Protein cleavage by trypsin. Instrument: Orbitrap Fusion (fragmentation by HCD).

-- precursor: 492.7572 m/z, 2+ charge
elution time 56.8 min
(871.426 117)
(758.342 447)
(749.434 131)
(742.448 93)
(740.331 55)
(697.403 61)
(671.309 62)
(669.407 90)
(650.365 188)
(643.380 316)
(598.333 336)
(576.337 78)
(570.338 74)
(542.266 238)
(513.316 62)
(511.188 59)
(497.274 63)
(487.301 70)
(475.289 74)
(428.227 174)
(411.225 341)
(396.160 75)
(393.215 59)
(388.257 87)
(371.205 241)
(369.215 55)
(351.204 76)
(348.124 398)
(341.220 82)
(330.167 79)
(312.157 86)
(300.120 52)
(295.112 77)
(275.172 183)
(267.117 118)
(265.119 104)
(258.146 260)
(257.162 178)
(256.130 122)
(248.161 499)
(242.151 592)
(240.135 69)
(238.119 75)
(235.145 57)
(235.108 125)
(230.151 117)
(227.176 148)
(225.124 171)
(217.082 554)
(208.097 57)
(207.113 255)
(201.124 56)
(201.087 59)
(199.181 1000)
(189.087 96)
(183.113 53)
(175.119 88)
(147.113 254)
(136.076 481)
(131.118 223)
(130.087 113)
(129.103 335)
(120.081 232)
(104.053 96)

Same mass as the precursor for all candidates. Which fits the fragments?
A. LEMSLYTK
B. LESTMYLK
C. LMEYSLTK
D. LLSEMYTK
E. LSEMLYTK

Final answer: D, LLSEMYTK.

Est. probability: 99%
Peak labels:
| m/z | ion |
|---|---|
| 104.053 | immonium M |
| 129.103 | y1-H2O |
| 130.087 | y1-NH3 |
| 136.076 | immonium Y |
| 147.113 | y1 |
| 199.181 | a2 |
| 227.176 | b2 |
| 230.151 | y2-H2O |
| 248.161 | y2 |
| 312.157 | internal LSE-H2O |
| 330.167 | internal LSE |
| 348.124 | internal SEM |
| 393.215 | y3-H2O |
| 396.160 | internal MYT |
| 411.225 | y3 |
| 511.188 | internal SEMY |
| 542.266 | y4 |
| 671.309 | y5 |
| 740.331 | y6-H2O |
| 758.342 | y6 |
| 871.426 | y7 |